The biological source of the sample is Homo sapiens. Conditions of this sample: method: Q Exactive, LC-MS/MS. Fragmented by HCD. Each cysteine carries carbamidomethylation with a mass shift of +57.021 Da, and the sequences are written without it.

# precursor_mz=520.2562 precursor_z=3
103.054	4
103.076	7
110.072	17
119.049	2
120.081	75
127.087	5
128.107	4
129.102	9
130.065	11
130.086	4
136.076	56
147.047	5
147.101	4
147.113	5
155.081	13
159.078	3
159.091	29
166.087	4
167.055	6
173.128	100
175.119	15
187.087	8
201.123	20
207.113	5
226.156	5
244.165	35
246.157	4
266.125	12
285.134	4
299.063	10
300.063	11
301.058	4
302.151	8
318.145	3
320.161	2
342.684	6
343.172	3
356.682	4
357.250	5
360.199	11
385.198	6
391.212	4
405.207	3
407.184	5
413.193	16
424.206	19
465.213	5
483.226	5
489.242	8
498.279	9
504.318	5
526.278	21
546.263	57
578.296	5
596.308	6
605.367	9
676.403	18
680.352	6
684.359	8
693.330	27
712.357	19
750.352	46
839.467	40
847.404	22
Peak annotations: {"175.119": "y1 +R", "246.157": "y2 +A", "360.199": "y3 +N", "489.242": "y4 +E", "546.263": "y5 +G", "693.330": "y6 +F", "750.352": "y7 +G", "847.404": "y8 +P", "424.206": "y8(2+)", "266.125": "b3 +AGH", "413.193": "b4 +F", "526.278": "b5 +L", "712.357": "b6 +W", "356.682": "b6(2+)", "405.207": "b7(2+) +P", "343.172": "y3-17", "385.198": "a4", "498.279": "a5", "684.359": "a6", "127.087": "int. PG-28", "155.081": "int. PG", "285.134": "int. HF", "302.151": "int. PGF", "110.072": "H immonium", "120.081": "F immonium", "159.091": "W immonium"}
Best match: AGHFLWPGFGENAR
Estimated confidence: very strong
Theoretical neutral mass: 1557.7477 Da | Error: -0.6 ppm | Matched intensity: 51%